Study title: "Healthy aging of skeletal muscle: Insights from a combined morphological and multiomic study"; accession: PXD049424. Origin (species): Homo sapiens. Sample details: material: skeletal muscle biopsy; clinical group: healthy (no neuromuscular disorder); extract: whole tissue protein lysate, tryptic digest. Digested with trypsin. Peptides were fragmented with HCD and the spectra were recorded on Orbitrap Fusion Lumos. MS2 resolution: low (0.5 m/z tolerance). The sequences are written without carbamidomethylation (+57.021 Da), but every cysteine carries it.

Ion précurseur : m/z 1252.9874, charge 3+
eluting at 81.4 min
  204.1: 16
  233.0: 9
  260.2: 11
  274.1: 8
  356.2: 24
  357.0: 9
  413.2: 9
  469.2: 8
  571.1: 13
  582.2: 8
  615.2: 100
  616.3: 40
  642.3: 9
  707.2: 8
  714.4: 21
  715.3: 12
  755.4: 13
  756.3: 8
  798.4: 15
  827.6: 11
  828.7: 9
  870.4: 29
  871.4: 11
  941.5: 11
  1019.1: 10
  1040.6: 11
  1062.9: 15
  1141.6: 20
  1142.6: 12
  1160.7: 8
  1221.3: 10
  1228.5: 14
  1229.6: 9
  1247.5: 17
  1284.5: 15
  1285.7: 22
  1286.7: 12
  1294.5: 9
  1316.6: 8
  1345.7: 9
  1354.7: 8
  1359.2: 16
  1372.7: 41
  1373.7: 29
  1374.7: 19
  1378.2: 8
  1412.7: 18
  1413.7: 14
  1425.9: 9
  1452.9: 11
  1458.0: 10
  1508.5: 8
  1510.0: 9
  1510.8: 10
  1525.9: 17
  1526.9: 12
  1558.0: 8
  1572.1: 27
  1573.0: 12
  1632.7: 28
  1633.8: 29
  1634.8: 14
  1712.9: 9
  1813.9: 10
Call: RGDEIALDASISGSPYPTITWIKDENVIVPEEIK selected as M+1
Est. probability: 0.75
Neutral mass: 3755.940 Da (M+1 peak)
Assigned peaks: 260.2 (y2), 615.2 (y5), 616.3 (y5 isotope), 642.3 (b6), 714.4 (y6), 715.3 (y6 isotope), 755.4 (b7), 827.6 (y7), 870.4 (b8), 871.4 (b8 isotope), 941.5 (b9), 1040.6 (y9), 1062.9 (y18++ or y29+++), 1141.6 (b11), 1142.6 (b11 isotope), 1228.5 (b12), 1229.6 (b12 isotope), 1284.5 (y11), 1294.5 (b24++), 1354.7 (b14-H2O), 1372.7 (b14), 1373.7 (b14 isotope), 1412.7 (y12), 1413.7 (y12 isotope), 1525.9 (y13), 1526.9 (y13 isotope), 1558.0 (y28++), 1632.7 (b16), 1633.8 (b16 isotope)